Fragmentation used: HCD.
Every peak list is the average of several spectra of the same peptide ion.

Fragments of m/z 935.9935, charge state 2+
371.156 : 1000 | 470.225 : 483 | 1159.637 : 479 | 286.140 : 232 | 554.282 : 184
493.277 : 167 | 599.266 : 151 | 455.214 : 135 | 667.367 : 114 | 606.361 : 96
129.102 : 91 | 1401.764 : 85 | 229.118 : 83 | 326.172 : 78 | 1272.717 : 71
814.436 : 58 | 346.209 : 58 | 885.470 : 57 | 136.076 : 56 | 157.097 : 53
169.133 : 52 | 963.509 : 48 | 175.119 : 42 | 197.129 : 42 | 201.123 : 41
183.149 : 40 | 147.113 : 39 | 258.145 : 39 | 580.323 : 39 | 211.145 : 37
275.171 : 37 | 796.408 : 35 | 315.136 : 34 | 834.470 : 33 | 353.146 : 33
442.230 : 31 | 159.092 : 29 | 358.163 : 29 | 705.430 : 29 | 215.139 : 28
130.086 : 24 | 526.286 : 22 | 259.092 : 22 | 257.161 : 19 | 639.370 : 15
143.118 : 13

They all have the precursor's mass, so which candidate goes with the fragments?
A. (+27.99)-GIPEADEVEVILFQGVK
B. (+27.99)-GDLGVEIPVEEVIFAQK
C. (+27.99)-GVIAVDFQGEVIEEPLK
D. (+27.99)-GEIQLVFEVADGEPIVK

The answer is B. Compare the matched b and y ions: 1 for A, 15 for B, 1 for C and 1 for D.

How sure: 99%
Fragment matches: 371.156 [b4], 470.225 [b5], 1159.637 [y10], 286.140 [a3], 554.282 [PVEEV internal], 493.277 [y4], 599.266 [b6], 455.214 [PVEE internal], 667.367 [PVEEVI internal], 606.361 [y5], 129.102 [y1-H2O], 1401.764 [y12], 229.118 [DL internal], 326.172 [PVE internal], 1272.717 [y11], 346.209 [y3], 157.097 [GV internal], 169.133 [PV-CO internal], 963.509 [y8], 197.129 [PV internal], 201.123 [DL-CO internal], 183.149 [IP-CO internal], 147.113 [y1], 258.145 [y2-NH3], 580.323 [y10++], 211.145 [IP internal], 275.171 [y2], 834.470 [y7], 353.146 [b4-H2O], 442.230 [a5], 358.163 [VEE internal], 705.430 [y6], 130.086 [y1-NH3], 259.092 [EE internal], 257.161 [y2-H2O]